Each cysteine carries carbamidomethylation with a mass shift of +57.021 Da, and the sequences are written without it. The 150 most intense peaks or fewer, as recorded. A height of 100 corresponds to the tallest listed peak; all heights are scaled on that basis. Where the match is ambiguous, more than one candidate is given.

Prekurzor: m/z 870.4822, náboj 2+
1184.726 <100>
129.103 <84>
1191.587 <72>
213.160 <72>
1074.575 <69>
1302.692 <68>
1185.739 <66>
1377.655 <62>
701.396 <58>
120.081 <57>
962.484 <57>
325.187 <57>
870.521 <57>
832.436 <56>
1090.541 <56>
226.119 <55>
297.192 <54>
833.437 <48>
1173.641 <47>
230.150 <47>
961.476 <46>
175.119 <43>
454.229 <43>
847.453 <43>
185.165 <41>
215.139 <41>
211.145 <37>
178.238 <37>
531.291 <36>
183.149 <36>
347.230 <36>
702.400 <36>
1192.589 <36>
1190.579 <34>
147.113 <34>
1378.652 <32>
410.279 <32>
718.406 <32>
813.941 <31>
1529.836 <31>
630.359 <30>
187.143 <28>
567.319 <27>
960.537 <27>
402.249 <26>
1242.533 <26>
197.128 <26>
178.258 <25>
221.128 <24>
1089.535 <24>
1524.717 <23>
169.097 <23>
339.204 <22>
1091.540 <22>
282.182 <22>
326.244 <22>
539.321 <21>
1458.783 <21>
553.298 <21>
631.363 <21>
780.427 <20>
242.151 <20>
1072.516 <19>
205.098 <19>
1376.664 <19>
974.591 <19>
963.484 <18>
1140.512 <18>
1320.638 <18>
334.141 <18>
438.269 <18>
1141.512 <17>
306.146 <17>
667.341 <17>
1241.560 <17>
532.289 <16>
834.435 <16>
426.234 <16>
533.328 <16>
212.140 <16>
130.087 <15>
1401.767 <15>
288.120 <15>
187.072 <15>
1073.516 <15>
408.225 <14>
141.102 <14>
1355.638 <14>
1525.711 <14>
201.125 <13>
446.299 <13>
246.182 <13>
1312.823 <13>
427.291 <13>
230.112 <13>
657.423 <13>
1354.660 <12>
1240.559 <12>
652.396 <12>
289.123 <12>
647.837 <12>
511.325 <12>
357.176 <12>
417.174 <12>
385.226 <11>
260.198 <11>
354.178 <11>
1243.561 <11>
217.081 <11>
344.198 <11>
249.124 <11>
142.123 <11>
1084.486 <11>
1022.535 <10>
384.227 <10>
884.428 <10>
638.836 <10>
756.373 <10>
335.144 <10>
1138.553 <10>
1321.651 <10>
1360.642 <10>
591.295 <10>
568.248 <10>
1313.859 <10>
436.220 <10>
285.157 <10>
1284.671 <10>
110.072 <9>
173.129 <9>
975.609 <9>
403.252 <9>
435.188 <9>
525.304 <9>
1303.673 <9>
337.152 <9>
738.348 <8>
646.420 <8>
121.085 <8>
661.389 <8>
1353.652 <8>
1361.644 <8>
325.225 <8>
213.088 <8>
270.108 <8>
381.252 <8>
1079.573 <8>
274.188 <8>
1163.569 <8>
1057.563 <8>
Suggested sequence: IPAGVEVNIEGNTVTVK
Confidence: 0.99
Mods: none; Molecular formula: C76H130N20O26; Theoretical neutral mass: 1738.9465 Da; Precursor error: +1.9 ppm; Intensity explained: 29%; Cleavages seen: 15 of 16; Measured neutral mass: 1738.950 Da
Peaks accounted for: 129.103 = y1-H2O; 130.087 = y1-NH3; 147.113 = y1; 183.149 = a2; 211.145 = b2; 226.119 = internal PAG; 246.182 = y2; 282.182 = b3; 325.187 = internal PAGV; 339.204 = b4; 347.230 = y3; 357.176 = internal NIE; 410.279 = a5; 438.269 = b5; 446.299 = y4; 454.229 = internal PAGVE; 539.321 = a6; 553.298 = internal PAGVEV; 567.319 = b6; 661.389 = y6; 718.406 = y7; 780.427 = b8; 813.941 = y16^2+; 847.453 = y8; 960.537 = y9; 1057.563 = y10-NH3; 1074.575 = y10; 1079.573 = b11; 1173.641 = y11; 1284.671 = y12-H2O; 1302.692 = y12; 1401.767 = y13; 1458.783 = y14; 1529.836 = y15
Further peaks fit a co-eluting peptide: LTFGETQEMAVEQVR/2 at m/z 869.43, with 175.119 = y1; 215.139 = b2; 274.188 = y2; 402.249 = y3; 531.291 = y4; 630.359 = y5; 701.396 = y6; 832.436 = y7; 961.476 = y8; 1089.535 = y9; 1190.579 = y10

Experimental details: The material is from Moorella thermoacetica ATCC 39073. Recorded for this sample: strain: ATCC 39073. Peptides were produced with trypsin as the protease. Note that the data were acquired on Orbitrap Fusion Lumos with HCD fragmentation.